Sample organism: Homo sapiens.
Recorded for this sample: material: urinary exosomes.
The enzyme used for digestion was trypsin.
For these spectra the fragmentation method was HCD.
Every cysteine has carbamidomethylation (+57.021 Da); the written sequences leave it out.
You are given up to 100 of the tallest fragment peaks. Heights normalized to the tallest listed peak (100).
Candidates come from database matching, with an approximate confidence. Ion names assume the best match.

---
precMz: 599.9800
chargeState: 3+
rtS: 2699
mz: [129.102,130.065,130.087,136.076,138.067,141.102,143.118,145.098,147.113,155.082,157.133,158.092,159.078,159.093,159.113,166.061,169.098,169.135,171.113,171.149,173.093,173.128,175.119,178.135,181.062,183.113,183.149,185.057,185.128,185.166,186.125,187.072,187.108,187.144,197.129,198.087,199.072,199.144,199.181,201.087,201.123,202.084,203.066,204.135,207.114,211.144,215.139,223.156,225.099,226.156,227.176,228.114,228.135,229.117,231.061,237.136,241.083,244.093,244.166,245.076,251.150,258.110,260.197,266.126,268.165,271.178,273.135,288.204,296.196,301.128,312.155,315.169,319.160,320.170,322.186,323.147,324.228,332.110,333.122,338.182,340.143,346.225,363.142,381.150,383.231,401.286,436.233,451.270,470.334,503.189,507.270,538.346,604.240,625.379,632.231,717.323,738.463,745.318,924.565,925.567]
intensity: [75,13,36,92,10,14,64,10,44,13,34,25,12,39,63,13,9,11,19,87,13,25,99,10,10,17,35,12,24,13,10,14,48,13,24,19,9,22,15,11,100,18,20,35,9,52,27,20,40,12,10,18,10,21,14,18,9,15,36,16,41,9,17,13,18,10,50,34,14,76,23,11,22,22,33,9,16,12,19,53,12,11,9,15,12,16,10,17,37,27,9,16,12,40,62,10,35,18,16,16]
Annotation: y1 175.119 | y2 288.204 | y3 401.286 | y4 538.346 | y5 625.379 | y6 738.463 | y8 924.565 | b2 301.128 | b4 503.189 | b5 632.231 | b6 745.318 | y1-NH3 158.092 | y2-NH3 271.178 | a2 273.135 | a5 604.240 | a6 717.323 | int(QSV) 315.169 | int(ISH-H2O) 320.170 | int(SDE) 332.110 | int(ISH) 338.182 | int(ISHL) 451.270 | immonium Y 136.076 | y8 13C 925.567
Interpretation: HYSDELQSVISHLLR selected as M+1
ID confidence: 0.85
Runners-up: HYSDELQ(deam)SVISHLLR - 0.05
Chemical formula: C79H125N23O25
Protein: Sorting nexin-4 (SNX4, O95219)
Protein's organism: Homo sapiens
Observed mass: 1796.918 Da (M+1 peak)